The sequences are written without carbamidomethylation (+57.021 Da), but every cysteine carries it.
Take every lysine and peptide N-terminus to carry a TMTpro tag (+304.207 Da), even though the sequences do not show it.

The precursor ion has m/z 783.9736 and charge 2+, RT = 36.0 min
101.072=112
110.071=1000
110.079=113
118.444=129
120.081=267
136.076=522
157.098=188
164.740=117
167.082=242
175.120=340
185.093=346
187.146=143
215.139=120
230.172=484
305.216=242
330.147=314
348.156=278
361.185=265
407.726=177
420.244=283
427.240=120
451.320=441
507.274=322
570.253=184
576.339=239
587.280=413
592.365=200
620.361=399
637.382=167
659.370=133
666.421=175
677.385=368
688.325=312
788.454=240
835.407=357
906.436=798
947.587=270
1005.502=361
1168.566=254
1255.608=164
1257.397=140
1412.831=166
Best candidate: DSLPALNTK [confident, 99%]
PTMs: only the fixed ones; Chemical formula: C57[13C]14H121N13[15N]4O21; Mass error: +3.3 ppm; Cleavages seen: 6 of 8; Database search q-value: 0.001; Protein match: Diacylglycerol kinase delta (Dgkd, E9PUQ8); Neutral mass: 1565.933 Da
Fragment assignments: {"whole tag": 305.216, "b(1)": 420.244, "y(1)": 451.320, "b(2)": 507.274, "a(3)": 592.365, "b(3)": 620.361, "y(3)": 666.421, "b(5)": 788.454, "y(6)": 947.587}

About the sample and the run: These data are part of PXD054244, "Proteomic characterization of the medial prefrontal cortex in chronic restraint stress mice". Sample origin: Mus musculus. Experimental condition: material: medial prefrontal cortex. Digested with trypsin. Run on Orbitrap Fusion Lumos.